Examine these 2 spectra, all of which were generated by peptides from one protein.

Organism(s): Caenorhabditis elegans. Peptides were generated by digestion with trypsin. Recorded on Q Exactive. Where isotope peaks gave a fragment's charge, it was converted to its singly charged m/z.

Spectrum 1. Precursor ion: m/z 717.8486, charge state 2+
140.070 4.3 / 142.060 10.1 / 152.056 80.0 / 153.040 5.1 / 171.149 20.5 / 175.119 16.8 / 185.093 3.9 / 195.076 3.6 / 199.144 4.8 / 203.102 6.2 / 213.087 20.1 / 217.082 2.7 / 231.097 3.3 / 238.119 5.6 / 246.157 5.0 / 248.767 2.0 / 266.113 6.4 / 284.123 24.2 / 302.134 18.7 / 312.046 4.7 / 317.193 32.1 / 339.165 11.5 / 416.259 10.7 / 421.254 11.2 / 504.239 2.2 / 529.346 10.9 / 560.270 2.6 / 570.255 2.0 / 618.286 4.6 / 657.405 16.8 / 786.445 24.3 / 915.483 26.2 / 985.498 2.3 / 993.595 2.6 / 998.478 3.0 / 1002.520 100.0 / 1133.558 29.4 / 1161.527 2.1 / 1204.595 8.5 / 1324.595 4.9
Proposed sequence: ETAMSEEQLVAAR
Certainty: 99%
Matched peaks: 175.119 = y_1; 203.102 = a_2; 213.087 = b_2-H2O; 217.082 = internal SE; 231.097 = b_2; 246.157 = y_2; 284.123 = b_3-H2O; 302.134 = b_3; 317.193 = y_3; 416.259 = y_4; 529.346 = y_5; 657.405 = y_6; 786.445 = y_7; 915.483 = y_8; 985.498 = y_9-NH3; 1002.520 = y_9; 1133.558 = y_10; 1204.595 = y_11

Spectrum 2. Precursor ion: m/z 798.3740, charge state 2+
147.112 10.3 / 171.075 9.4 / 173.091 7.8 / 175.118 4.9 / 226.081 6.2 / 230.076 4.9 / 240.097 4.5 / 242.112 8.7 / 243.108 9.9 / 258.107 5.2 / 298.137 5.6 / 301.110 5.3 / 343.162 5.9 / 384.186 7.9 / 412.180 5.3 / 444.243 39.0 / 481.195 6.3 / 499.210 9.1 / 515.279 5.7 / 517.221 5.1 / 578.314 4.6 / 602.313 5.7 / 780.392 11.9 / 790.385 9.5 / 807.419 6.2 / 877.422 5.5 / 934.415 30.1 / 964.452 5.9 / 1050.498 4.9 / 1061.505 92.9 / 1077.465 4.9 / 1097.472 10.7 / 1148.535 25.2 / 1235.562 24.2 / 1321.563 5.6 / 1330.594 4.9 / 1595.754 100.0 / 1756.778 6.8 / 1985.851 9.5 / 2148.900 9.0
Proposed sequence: ATSTSSPSSSTSAPAEK
Certainty: 99%
Matched peaks: 147.112 = y_1; 173.091 = b_2; 242.112 = b_3-H2O; 298.137 = internal PAE; 343.162 = b_4-H2O; 444.243 = y_4; 515.279 = y_5; 517.221 = b_6-H2O; 602.313 = y_6; 790.385 = y_8; 877.422 = y_9; 964.452 = y_10; 1061.505 = y_11; 1148.535 = y_12; 1235.562 = y_13

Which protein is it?
Probable arginine--tRNA ligase, cytoplasmic (rars-1, Q19825).

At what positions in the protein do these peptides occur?
ATSTSSPSSSTSAPAEK (82-98), ETAMSEEQLVAAR (537-549).

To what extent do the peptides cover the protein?
30 of 713 residues (4%).